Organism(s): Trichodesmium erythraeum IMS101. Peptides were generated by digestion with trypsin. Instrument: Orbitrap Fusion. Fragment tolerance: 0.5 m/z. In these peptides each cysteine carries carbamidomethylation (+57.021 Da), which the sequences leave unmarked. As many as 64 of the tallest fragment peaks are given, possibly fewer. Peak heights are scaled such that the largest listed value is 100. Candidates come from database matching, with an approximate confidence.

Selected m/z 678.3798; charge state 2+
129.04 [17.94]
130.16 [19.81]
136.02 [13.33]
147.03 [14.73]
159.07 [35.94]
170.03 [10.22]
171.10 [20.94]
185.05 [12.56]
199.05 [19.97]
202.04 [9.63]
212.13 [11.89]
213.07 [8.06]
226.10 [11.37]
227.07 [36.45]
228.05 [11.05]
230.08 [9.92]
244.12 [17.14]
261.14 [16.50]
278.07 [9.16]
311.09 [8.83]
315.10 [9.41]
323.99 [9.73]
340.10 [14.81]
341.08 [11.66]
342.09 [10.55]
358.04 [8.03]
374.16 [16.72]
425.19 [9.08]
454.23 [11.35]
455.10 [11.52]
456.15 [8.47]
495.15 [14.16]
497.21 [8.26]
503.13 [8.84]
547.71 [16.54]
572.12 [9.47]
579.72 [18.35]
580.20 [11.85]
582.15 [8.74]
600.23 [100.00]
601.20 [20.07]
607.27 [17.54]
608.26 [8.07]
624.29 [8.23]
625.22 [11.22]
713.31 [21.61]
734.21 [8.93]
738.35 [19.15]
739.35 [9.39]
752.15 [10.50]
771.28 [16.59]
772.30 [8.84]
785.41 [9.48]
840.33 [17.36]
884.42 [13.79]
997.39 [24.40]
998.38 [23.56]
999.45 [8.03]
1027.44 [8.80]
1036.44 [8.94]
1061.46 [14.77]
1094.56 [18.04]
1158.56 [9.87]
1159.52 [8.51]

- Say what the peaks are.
  147.03 is y1, 261.14 is y2, 374.16 is y3, 503.13 is y4, 600.23 is y5, 713.31 is y6, 1027.44 is y9, 230.08 is b2, 129.04 is y1-H2O, 311.09 is b3-H2O, 425.19 is b4-H2O, 625.22 is b6-H2O, 738.35 is b7-H2O, 202.04 is a2, 601.20 is y5 isotope

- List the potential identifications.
  QTVNSLIPEINK
Reliability: 0.99

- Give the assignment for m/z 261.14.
  The ion at m/z 261.14 is y2, corresponding to the last 2 residues (NK), charge 1+.

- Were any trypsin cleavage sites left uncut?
  The peptide contains none.

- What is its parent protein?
  OmpA/MotB (Tery_3734, Q10Y84), residues 212 to 223.

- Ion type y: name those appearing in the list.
  y1, y2, y3, y4, y5, y6 and y9.